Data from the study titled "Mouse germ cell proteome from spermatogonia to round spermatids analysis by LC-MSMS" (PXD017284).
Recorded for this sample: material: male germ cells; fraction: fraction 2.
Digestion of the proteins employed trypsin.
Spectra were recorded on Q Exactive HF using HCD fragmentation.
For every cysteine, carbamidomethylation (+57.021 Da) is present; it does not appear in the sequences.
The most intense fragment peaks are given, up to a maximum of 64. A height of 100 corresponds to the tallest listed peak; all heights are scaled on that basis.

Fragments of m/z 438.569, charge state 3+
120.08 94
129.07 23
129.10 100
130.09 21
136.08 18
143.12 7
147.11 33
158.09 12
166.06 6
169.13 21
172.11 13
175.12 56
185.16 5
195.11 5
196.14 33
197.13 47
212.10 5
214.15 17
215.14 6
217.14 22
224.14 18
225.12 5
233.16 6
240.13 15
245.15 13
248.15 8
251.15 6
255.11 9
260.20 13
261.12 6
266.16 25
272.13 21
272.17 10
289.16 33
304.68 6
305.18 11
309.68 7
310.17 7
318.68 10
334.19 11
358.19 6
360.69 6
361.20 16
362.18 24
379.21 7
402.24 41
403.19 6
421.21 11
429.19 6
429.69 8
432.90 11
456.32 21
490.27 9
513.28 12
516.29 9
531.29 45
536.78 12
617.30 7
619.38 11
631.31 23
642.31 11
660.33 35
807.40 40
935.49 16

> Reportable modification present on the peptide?
No modification to report.

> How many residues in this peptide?
10 residues.

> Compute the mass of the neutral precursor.
1312.685 Da, found by subtracting 1.00728 from the m/z and multiplying the difference by 3.

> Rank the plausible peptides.
QIHKFEELNR
How sure: secure, 99%
Alternatives: -

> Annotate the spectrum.
120.08: immonium F, 175.12: y1, 531.29: y4, 402.24: y3, 807.40: y6, 660.33: y5, 289.16: y2, 266.16: int HK, 362.18: b3-NH3, 272.13: y2-NH3, 224.14: b2-H2O, 214.15: a2, 361.20: b3-H2O, 935.49: y7, 245.15: b4-H2O(2+), 513.28: b8(2+), 536.78: y8(2+), 158.09: y1-NH3, 432.90: prec-NH3(3+), 318.68: b5-H2O(2+), 490.27: b4-NH3, 379.21: b3, 358.19: y8(3+), 251.15: int IH, 225.12: b2-NH3